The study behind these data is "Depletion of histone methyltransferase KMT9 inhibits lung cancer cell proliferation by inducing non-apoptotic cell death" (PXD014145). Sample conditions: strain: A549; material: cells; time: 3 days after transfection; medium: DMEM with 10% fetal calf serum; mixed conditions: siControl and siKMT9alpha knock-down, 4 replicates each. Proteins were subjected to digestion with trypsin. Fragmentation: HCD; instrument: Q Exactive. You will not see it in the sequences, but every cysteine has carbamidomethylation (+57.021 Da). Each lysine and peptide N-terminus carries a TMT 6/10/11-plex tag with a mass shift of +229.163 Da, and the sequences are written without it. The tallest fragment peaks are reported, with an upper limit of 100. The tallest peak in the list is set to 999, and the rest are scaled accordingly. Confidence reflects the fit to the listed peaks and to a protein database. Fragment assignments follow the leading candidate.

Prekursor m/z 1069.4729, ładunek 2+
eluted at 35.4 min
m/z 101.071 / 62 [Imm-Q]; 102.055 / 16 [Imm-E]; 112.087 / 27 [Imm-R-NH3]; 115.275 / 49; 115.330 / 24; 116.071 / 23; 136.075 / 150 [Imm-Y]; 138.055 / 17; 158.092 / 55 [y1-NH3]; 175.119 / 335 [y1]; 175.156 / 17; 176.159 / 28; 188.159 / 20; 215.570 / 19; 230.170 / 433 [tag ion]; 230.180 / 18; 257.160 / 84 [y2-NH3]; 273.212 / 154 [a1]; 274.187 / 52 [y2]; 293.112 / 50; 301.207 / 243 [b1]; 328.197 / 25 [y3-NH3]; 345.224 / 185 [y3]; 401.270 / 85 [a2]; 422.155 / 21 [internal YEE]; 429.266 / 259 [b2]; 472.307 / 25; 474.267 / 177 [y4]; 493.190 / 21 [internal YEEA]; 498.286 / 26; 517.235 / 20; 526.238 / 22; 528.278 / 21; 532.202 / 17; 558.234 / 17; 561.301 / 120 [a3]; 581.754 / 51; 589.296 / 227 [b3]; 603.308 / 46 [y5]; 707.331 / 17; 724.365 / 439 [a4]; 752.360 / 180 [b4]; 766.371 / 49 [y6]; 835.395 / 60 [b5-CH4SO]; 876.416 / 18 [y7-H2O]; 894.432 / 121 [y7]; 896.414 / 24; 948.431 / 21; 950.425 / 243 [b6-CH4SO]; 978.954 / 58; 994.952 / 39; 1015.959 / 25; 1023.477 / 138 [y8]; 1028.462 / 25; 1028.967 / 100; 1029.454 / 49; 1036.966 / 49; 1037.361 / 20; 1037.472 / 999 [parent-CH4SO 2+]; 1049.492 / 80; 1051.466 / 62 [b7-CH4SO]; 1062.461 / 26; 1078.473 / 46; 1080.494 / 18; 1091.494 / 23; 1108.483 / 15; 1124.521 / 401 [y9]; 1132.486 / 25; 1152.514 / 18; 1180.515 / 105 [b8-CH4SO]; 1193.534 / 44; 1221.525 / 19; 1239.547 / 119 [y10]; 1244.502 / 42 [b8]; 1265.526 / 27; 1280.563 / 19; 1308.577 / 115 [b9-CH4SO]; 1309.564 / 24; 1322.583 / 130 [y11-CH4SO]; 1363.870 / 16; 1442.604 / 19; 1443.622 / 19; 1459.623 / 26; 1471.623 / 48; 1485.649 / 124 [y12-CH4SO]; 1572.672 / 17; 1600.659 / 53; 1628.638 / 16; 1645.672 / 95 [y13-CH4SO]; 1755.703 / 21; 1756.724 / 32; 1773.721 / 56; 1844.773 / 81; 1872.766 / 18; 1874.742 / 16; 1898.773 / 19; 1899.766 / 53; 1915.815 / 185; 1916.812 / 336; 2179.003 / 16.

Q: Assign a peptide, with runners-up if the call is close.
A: AQCYM(+15.99)DTEQYEEAVR
Est. probability: 99%
Could also be: none close

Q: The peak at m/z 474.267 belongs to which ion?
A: m/z 474.267 is identified as y4, representing the last 4 residues (EAVR), charge 1+.